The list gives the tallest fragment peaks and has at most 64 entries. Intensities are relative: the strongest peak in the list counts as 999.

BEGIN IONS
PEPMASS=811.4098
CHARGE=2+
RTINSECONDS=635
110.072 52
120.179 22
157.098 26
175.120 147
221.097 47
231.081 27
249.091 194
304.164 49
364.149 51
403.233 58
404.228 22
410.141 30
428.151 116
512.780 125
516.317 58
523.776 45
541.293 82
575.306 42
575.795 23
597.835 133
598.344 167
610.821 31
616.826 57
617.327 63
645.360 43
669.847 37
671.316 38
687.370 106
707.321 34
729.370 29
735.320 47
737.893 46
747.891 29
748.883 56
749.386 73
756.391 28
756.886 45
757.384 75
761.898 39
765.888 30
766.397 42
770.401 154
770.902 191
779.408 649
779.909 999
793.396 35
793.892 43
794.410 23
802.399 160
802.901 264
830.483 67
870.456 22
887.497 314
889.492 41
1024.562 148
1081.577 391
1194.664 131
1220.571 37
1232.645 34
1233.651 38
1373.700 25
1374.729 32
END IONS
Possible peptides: not identified

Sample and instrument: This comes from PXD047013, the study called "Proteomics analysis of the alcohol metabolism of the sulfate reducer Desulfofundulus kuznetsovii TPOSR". The specimen is from Desulfofundulus sp. TPOSR. Sample conditions: strain: TPOSR (DSM 110707); genome: GCF_011393055.1; material: cells; treatment: lactate (20 mM) as electron donor; time: mid-exponential phase. The sample was digested using trypsin. How were the spectra acquired? On Orbitrap Exploris 480, using HCD.